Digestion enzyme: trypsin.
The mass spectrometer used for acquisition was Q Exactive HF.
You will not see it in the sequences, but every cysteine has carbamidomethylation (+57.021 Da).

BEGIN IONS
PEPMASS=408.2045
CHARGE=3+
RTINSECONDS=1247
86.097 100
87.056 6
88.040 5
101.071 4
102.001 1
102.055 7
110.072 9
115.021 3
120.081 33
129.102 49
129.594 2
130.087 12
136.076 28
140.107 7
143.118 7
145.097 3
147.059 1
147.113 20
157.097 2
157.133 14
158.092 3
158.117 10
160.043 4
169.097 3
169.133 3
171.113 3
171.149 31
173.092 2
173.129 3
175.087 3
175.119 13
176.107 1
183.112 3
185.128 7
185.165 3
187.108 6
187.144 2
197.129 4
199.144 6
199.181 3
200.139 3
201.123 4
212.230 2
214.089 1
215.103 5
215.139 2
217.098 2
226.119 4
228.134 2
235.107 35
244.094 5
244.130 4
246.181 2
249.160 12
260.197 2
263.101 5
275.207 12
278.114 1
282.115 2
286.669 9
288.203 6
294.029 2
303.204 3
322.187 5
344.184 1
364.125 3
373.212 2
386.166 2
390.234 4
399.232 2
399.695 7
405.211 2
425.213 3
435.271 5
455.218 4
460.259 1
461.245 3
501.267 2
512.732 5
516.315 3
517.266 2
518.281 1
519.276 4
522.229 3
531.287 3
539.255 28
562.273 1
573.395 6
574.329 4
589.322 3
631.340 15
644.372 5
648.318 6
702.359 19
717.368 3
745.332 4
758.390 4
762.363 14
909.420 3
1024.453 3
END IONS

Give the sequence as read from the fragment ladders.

The precursor's neutral mass is 1221.592 Da, given m/z 408.2045 and charge 3+.

y series, C-terminal residue first, counted from water plus a proton (19.018):
y1 147.113: +128.095 = K
y2 275.207: +128.094 = K
y3 390.234: +115.027 = D
y4 519.276: +129.042 = E
y5 648.318: +129.042 = E
y6 762.363: +114.045 = N
y8 1024.453: +262.090 = a gap, perhaps D + F, or M + M
Final y -> MH+: 198.15 = a gap consistent with V + V

These steps get as far as (198.15 Da)(262.090 Da)NEEDKK, leaving the gaps open.

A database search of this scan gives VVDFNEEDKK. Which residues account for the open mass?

The gap of 198.15 is VV, calculated 198.137.
The gap of 262.090 is DF, calculated 262.095.
Peptide mass: 1221.588 Da (calculated).

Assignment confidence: very strong
What each peak is:
87.056,immonium N
88.040,immonium D
102.055,immonium E
120.081,immonium F
129.102,y1-H2O
129.594,y2-NH3 2+
130.087,y1-NH3
147.113,y1
171.149,a2
187.108,y3-NH3 2+
199.144,b2
275.207,y2
373.212,y3-NH3
390.234,y3
455.218,y7 2+
501.267,y4-H2O
512.732,y8 2+
519.276,y4
648.318,y5
745.332,y6-NH3
762.363,y6
1024.453,y8